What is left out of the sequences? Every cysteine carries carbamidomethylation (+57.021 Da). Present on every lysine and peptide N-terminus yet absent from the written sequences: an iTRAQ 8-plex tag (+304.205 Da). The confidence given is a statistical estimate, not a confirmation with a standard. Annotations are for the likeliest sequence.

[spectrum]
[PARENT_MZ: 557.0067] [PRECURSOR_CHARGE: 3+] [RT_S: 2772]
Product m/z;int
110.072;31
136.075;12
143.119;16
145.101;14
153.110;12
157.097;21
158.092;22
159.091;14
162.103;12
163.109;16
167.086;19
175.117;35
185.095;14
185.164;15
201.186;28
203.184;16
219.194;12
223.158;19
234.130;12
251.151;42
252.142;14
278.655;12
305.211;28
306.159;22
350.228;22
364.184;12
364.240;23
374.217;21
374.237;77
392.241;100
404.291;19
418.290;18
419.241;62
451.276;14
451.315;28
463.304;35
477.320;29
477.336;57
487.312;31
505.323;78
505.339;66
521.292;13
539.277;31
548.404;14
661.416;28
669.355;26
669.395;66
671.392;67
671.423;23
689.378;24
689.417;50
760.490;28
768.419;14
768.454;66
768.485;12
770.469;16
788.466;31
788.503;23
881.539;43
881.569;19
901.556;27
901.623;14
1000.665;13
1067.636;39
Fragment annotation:
175.117 → y1+
306.159 → y2+
419.241 → y3+
278.655 → y4++
669.395 → y5+
768.454 → y6+
881.539 → y7+
1067.636 → y9+
392.241 → b1+
505.323 → b2+
689.417 → b4+
788.466 → b5+
901.556 → b6+
158.092 → y1-NH3+
539.277 → y4-NH3+
487.312 → b2-H2O+
671.392 → b4-H2O+
770.469 → b5-H2O+
477.336 → a2+
661.416 → a4+
251.151 → int. IH
463.304 → int. LVIH
110.072 → imm(H)
305.211 → cleaved tag
Best candidate: SLPSVLVIHLMR
ID confidence: confident
Not ruled out: nothing close
Chemical formula: C69[13C]7H133N20[15N]O18S | Theoretical neutral mass: 1668.0063 Da | Precursor mass error: -4.8 ppm | Intensity explained: 55% | Protein: ubiquitinyl hydrolase 1 (USP24, A0ABI7ZRG4) | Residues: 1875-1886 | Taxon: Felis catus | Measured neutral mass: 1667.998 Da | Stretches of unproven order: none

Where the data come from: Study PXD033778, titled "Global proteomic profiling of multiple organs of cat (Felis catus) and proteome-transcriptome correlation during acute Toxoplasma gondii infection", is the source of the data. Sample source (organism): Felis catus. Conditions of this sample: time: 7 days post-infection. Proteins were proteolysed with trypsin. The instrument in this experiment was TripleTOF 5600.